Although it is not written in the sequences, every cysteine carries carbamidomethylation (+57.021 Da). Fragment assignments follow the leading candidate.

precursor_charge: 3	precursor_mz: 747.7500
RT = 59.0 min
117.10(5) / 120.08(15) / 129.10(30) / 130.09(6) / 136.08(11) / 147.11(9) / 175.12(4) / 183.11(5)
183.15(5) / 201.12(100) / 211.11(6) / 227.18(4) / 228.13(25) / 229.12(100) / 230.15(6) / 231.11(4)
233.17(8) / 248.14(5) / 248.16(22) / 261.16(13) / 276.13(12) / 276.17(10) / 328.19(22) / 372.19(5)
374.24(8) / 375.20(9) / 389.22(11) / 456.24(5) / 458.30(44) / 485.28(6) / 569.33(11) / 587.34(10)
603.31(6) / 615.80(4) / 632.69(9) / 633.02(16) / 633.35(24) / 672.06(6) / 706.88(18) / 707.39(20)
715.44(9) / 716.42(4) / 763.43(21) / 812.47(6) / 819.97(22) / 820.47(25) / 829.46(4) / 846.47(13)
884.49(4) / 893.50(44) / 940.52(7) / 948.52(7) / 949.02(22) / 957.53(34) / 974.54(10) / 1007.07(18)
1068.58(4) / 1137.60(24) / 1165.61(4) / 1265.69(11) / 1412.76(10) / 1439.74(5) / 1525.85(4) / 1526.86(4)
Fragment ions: 147.11 (y1) | 248.16 (y2) | 458.30 (y4) | 587.34 (y5) | 715.44 (y6) | 846.47 (y7) | 974.54 (y8) | 1137.60 (y9) | 1265.69 (y10) | 633.35 (y10++) | 1412.76 (y11) | 706.88 (y11++) | 1525.85 (y12) | 763.43 (y12++) | 819.97 (y13++) | 893.50 (y14++) | 957.53 (y15++) | 1007.07 (y16++) | 229.12 (b2) | 328.19 (b3) | 456.24 (b4) | 603.31 (b5) | 129.10 (y1-H2O) | 130.09 (y1-NH3) | 230.15 (y2-H2O) | 569.33 (y5-H2O) | 948.52 (y15-H2O++) | 949.02 (y15-NH3++) | 211.11 (b2-H2O) | 201.12 (a2) | 227.18 (int LL) | 228.13 (int VQ) | 233.17 (int FL-CO) | 248.14 (int QF-CO) | 261.16 (int FL) | 276.13 (int QF) | 276.17 (int FK) | 374.24 (int FLL) | 375.20 (int VQF) | 389.22 (int QFL) | 120.08 (immonium F) | 136.08 (immonium Y) | 707.39 (y11++ isotope) | 820.47 (y13++ isotope) | 1526.86 (y12 isotope)
Peptide call: DLVQFLLFKYQMKEPITK [near certain, 99%]
PTMs: none; Precursor error: +0.1 ppm; Share of listed intensity explained: 89%; Bonds covered: 15 of 17

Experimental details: Origin (species): Homo sapiens. The data were collected using HCD fragmentation.